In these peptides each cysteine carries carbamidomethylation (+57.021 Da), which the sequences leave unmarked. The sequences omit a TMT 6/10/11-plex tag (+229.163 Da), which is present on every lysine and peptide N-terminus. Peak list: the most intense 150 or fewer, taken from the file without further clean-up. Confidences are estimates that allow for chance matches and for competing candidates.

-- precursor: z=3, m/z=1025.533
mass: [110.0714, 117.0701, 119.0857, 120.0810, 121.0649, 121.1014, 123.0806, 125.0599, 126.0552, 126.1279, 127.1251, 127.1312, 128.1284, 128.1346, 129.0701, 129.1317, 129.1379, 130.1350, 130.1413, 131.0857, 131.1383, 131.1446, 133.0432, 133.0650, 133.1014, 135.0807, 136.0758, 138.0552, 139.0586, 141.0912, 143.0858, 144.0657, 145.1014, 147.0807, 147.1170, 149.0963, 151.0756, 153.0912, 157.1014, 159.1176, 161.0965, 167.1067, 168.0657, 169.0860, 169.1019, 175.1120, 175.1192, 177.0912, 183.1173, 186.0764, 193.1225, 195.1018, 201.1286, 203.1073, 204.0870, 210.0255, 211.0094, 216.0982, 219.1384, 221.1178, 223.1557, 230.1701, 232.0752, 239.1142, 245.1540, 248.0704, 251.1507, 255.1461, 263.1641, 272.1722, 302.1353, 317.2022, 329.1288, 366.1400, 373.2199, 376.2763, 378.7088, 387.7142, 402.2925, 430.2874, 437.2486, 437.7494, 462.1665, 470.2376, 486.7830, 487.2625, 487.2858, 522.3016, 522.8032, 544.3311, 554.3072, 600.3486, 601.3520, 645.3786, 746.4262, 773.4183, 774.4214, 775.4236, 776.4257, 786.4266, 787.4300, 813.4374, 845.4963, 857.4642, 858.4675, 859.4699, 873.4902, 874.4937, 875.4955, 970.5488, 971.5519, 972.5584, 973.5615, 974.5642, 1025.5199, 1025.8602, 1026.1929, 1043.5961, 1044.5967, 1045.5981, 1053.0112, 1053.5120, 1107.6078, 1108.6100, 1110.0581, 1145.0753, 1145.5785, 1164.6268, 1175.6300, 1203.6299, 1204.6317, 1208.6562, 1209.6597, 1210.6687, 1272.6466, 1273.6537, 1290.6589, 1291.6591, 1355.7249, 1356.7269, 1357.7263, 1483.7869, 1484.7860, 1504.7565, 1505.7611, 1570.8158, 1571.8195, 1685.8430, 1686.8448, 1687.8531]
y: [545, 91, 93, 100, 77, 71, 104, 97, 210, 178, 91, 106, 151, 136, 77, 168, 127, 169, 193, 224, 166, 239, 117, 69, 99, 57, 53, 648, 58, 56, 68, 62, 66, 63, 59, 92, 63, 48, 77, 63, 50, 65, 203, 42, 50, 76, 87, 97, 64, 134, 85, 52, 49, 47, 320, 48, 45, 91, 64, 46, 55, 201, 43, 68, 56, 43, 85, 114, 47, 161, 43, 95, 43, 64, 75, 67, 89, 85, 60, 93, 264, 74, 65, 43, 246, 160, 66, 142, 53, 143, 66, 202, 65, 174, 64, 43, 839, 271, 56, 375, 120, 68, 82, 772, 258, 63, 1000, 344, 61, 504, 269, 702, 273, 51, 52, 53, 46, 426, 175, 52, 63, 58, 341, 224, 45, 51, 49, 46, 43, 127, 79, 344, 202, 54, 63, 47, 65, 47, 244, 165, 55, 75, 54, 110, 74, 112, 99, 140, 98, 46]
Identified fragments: {"110.0714": "imm H", "120.0810": "imm F", "126.1279": "tag reporter", "127.1251": "tag reporter", "127.1312": "tag reporter", "128.1284": "tag reporter", "128.1346": "tag reporter", "129.1317": "tag reporter", "129.1379": "tag reporter", "130.1350": "tag reporter", "130.1413": "tag reporter", "131.1383": "tag reporter", "131.1446": "tag reporter", "133.0432": "imm C(cam)", "175.1192": "y1", "216.0982": "int(NT)", "223.1557": "int(HL-CO)", "230.1701": "intact tag", "232.0752": "int(AC)", "239.1142": "int(TH)", "248.0704": "int(CS)", "251.1507": "int(HL)", "255.1461": "y2-NH3", "272.1722": "y2", "302.1353": "int(SVD)", "317.2022": "b1", "373.2199": "y3", "402.2925": "a2", "430.2874": "b2", "462.1665": "int(CSVD)", "470.2376": "y4-NH3", "487.2625": "y4", "544.3311": "b3", "554.3072": "y9(2+)", "600.3486": "y5", "601.3520": "y5 13C", "645.3786": "b4", "746.4262": "a5", "774.4214": "b5", "775.4236": "b5 13C", "776.4257": "b5 13C2", "786.4266": "y6", "787.4300": "y6 13C", "845.4963": "a6", "857.4642": "y7", "858.4675": "y7 13C", "859.4699": "y7 13C2", "873.4902": "b6", "874.4937": "b6 13C", "875.4955": "b6 13C2", "970.5488": "y8", "971.5519": "y8 13C", "972.5584": "b7", "973.5615": "b7 13C", "974.5642": "b7 13C2", "1025.5199": "precursor(3+)", "1025.8602": "precursor(3+) 13C", "1026.1929": "precursor(3+) 13C2", "1043.5961": "b8", "1044.5967": "b8 13C", "1045.5981": "b8 13C2", "1053.0112": "b17(2+)", "1053.5120": "b17(2+) 13C", "1107.6078": "y9", "1108.6100": "y9 13C", "1145.0753": "b19(2+)", "1145.5785": "b19(2+) 13C", "1175.6300": "a9", "1203.6299": "b9", "1204.6317": "b9 13C", "1208.6562": "y10", "1209.6597": "y10 13C", "1210.6687": "y10 13C2", "1272.6466": "b10-H2O", "1273.6537": "b10-H2O 13C", "1290.6589": "b10", "1291.6591": "b10 13C", "1355.7249": "y11", "1356.7269": "y11 13C", "1357.7263": "y11 13C2", "1483.7869": "y12", "1484.7860": "y12 13C", "1504.7565": "b12", "1505.7611": "b12 13C", "1570.8158": "y13", "1571.8195": "y13 13C", "1685.8430": "y14", "1686.8448": "y14 13C", "1687.8531": "y14 13C2"}
Candidates:
1. SINTEVVACSVDSQFTHLAWINTPR: confident, 99%
PTMs: only the fixed ones | Chemical formula: C132[13C]4H213N36[15N]O42S | Bonds covered: 24 of 24 | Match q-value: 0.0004 | Species: Mus musculus | Observed mass: 3073.577 Da | Order not fixed by the main ion series: none

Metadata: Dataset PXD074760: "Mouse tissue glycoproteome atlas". The sample material stems from Mus musculus. Experimental condition: strain: C57BL/6N; material: small intestine; extract: glycopeptide enriched (ZIC-HILIC); sex: 5 male and 5 female mice plus pooled reference in one TMT set. The digestion used trypsin. Which instrument and fragmentation? Orbitrap Exploris 240 and HCD.